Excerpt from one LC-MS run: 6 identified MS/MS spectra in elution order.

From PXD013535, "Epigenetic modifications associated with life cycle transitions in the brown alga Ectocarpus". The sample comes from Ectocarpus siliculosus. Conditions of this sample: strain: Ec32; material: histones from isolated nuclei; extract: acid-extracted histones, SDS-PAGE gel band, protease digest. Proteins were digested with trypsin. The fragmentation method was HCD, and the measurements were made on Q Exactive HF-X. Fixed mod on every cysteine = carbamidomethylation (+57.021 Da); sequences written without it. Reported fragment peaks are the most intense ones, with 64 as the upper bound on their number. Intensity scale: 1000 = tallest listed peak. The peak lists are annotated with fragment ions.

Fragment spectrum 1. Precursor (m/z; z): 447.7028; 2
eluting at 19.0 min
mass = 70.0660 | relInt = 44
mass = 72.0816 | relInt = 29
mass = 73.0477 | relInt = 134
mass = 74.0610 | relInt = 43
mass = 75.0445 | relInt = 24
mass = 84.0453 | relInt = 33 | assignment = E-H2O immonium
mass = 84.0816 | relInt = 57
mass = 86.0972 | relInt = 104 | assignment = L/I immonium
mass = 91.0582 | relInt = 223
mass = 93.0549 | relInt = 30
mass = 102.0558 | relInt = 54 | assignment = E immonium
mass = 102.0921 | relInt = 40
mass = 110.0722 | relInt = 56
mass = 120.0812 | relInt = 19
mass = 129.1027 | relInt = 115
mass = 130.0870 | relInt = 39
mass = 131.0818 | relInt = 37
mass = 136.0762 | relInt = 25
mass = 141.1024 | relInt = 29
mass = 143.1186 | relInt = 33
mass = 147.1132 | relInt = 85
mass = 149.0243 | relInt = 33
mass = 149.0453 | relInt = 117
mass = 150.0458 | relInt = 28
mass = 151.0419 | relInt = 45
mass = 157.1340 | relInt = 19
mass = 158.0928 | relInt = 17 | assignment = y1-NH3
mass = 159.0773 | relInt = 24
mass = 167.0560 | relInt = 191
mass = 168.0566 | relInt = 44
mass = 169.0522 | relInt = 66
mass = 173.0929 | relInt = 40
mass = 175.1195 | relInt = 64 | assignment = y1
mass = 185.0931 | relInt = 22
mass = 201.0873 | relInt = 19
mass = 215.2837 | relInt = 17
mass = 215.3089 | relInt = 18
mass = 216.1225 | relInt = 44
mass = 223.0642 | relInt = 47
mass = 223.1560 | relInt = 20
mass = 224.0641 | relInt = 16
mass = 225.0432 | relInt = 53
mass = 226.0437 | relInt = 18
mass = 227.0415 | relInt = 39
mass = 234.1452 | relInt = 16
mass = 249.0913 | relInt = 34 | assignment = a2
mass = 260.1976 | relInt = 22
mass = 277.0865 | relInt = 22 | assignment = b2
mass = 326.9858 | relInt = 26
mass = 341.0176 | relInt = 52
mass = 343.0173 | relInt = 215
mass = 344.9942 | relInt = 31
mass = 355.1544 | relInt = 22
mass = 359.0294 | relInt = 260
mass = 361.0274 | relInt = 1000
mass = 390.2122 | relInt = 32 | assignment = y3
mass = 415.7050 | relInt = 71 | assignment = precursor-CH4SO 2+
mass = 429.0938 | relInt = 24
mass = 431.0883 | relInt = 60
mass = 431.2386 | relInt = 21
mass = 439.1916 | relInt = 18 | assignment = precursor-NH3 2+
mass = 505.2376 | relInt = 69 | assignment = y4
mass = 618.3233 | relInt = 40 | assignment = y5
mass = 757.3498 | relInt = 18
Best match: M(+15.99)EIDQSR, 0.90

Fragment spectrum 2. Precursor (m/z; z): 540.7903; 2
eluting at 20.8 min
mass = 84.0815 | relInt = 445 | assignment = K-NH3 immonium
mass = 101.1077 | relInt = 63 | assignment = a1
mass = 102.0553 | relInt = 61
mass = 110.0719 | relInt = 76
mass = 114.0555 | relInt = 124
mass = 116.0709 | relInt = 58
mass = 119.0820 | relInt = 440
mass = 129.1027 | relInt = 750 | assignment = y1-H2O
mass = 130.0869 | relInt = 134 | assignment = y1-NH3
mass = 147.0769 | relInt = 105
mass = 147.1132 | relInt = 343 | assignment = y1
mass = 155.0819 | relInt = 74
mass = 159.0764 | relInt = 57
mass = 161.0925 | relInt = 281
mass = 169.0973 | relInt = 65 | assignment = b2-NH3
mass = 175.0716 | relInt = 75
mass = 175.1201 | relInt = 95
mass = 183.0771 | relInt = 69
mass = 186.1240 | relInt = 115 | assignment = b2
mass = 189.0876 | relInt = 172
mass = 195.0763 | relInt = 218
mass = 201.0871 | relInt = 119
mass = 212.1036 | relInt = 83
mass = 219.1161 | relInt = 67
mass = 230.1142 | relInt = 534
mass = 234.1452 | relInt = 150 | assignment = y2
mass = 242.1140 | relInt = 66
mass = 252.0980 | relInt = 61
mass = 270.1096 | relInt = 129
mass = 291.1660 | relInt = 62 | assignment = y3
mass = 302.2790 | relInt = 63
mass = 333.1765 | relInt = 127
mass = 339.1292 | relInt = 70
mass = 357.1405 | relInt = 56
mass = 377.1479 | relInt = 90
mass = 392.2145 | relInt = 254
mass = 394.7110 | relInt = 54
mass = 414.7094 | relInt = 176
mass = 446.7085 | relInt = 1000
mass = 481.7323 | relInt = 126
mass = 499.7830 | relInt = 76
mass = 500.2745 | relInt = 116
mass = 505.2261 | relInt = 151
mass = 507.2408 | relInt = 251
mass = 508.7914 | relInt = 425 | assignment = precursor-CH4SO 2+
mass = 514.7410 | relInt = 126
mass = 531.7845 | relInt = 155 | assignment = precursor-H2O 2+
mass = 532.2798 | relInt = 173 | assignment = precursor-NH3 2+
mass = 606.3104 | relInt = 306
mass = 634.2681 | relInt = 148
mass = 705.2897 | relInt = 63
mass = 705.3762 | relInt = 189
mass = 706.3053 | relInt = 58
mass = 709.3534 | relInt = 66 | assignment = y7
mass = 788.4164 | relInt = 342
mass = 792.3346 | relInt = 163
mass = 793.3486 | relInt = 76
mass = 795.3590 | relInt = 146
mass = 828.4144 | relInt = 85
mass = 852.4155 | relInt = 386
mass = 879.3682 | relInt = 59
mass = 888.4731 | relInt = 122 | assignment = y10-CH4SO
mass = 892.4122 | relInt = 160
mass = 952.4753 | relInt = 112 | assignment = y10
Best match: KGSVSAM(+15.99)LGSK, 0.90

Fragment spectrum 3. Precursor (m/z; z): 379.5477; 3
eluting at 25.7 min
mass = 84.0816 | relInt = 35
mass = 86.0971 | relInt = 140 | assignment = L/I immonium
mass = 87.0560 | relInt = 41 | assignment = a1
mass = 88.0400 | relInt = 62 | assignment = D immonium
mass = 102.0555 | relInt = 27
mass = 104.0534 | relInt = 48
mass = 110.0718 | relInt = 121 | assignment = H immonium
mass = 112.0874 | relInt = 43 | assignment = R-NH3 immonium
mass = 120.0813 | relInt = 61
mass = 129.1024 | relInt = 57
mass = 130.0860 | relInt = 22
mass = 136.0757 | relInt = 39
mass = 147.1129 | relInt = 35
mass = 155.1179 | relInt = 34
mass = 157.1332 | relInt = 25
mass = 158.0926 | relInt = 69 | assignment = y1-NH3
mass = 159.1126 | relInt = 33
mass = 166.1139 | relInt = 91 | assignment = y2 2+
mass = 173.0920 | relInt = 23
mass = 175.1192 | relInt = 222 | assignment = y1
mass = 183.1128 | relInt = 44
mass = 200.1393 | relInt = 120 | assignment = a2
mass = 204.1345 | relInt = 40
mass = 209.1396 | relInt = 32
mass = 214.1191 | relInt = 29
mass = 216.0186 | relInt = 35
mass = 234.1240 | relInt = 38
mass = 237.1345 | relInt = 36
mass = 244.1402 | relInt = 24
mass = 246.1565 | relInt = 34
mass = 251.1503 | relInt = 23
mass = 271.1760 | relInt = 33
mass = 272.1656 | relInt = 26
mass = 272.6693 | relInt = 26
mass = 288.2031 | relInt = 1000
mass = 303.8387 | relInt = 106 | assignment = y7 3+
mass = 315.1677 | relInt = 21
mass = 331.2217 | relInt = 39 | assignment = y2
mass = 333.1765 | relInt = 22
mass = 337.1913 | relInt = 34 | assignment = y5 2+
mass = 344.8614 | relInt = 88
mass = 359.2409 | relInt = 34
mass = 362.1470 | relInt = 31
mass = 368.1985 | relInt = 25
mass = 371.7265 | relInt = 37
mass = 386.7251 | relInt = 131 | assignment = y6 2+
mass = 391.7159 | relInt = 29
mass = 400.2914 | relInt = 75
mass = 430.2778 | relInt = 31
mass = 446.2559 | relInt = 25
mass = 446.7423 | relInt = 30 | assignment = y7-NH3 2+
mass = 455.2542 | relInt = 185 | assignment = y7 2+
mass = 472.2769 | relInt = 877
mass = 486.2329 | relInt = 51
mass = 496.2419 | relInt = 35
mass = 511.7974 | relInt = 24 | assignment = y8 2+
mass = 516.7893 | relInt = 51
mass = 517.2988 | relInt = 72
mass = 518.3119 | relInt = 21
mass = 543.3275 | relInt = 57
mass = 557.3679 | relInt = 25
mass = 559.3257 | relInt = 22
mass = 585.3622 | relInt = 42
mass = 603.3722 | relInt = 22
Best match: NLHVNLDRR, 0.99

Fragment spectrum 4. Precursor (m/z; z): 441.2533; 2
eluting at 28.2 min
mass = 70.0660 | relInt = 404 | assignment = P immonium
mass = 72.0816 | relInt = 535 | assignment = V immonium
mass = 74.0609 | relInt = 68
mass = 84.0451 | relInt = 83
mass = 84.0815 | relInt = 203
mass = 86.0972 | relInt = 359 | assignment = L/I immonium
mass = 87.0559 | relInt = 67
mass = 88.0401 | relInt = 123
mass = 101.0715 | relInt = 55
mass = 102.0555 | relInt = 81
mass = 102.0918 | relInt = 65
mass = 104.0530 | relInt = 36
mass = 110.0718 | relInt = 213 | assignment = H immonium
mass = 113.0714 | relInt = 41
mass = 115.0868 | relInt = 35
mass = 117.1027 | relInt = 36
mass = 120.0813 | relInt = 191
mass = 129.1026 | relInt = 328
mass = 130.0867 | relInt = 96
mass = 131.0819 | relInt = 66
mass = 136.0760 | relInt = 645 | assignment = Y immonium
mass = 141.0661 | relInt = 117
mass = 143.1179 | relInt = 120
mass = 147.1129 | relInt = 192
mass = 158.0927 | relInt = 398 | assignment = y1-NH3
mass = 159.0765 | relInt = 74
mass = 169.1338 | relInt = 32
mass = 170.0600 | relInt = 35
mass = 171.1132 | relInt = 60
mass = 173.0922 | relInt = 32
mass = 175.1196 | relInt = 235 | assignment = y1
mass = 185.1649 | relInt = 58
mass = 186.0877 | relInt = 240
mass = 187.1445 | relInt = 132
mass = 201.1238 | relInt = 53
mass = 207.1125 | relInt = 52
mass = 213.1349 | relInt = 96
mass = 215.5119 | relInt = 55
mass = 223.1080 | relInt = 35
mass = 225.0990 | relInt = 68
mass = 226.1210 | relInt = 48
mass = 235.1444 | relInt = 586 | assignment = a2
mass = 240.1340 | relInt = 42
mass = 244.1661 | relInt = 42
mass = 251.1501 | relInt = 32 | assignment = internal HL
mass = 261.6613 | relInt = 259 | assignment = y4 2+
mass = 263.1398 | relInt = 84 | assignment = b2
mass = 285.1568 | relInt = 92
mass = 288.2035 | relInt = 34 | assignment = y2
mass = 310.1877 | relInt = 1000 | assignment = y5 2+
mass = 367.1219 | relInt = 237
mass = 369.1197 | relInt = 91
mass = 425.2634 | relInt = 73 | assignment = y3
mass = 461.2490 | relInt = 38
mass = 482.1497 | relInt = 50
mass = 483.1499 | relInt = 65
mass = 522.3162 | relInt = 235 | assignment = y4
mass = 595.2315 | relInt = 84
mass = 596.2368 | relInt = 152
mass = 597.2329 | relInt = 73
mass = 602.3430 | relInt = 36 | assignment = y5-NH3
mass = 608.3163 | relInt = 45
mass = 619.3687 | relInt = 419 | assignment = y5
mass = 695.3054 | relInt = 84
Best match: YVPPHLR, 0.95

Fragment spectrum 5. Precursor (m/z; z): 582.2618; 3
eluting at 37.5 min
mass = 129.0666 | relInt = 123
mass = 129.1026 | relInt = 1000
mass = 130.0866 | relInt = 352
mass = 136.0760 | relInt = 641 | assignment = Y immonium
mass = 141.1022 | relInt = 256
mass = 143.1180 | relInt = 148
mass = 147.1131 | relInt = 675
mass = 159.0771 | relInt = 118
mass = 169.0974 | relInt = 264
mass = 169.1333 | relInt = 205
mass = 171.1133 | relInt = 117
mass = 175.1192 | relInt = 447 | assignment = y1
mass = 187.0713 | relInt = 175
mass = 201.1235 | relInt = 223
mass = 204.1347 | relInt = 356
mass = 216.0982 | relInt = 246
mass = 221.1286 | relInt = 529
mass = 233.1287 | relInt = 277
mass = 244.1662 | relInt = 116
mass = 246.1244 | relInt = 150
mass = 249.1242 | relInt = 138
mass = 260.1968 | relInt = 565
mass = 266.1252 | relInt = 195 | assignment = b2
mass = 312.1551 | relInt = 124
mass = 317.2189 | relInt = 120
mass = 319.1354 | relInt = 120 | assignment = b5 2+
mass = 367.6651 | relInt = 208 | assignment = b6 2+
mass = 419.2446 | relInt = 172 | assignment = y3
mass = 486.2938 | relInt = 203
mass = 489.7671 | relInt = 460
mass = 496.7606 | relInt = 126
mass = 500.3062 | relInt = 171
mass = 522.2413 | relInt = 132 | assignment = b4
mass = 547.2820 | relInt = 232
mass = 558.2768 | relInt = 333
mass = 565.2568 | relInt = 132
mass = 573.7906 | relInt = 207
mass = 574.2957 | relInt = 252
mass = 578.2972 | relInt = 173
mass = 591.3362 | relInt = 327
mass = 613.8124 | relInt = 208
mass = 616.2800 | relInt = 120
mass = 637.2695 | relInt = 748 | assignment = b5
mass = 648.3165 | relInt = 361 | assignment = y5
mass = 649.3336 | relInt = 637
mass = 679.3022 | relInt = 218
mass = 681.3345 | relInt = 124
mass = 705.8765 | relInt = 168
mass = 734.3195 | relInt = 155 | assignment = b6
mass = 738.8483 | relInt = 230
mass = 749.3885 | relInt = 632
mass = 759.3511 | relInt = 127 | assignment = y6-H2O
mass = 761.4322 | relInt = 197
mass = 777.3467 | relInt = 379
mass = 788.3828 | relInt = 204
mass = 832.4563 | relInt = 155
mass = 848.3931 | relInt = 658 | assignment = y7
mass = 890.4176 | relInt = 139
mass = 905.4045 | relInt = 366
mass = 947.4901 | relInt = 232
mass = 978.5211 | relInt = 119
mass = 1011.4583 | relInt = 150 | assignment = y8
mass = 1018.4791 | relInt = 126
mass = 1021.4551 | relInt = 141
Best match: HQQQDPYAENDLMR, 0.99

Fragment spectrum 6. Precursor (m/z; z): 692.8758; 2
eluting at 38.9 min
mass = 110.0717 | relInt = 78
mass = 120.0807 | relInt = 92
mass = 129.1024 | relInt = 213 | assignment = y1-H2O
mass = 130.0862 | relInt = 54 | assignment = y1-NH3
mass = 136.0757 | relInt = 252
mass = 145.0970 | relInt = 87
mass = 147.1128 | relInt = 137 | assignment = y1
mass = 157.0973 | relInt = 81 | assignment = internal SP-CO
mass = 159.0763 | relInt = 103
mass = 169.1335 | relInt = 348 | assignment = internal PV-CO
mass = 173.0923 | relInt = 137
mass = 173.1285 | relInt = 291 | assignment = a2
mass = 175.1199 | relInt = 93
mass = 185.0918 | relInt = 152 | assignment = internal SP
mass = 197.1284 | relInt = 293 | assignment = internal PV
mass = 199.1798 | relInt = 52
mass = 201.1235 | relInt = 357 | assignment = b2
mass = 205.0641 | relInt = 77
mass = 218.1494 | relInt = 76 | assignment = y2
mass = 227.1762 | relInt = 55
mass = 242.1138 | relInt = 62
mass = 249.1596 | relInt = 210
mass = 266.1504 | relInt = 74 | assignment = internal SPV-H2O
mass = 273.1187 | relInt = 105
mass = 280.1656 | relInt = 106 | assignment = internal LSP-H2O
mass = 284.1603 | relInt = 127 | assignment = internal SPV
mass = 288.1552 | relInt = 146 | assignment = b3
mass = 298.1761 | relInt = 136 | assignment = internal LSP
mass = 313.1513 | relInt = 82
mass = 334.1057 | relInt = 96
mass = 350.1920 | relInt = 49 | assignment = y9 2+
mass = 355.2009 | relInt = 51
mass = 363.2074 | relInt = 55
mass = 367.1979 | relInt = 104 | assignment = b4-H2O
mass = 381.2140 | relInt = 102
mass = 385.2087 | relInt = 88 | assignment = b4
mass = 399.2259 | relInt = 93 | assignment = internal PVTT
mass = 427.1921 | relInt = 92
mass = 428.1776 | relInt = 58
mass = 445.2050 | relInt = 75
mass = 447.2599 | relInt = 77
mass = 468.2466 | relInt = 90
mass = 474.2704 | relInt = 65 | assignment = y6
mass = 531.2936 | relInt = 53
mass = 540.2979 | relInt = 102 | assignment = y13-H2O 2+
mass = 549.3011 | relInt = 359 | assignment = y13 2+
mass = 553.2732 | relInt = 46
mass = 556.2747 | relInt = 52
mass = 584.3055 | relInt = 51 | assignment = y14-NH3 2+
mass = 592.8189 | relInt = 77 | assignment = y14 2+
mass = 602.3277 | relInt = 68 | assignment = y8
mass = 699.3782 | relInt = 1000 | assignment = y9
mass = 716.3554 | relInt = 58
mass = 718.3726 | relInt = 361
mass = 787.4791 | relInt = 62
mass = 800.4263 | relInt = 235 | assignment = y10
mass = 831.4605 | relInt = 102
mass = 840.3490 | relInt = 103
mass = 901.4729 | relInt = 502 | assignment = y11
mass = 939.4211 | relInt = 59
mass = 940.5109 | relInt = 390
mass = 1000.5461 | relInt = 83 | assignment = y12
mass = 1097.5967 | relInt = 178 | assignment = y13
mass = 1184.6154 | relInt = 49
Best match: SLSPVTTPGAGGAAAK, 0.99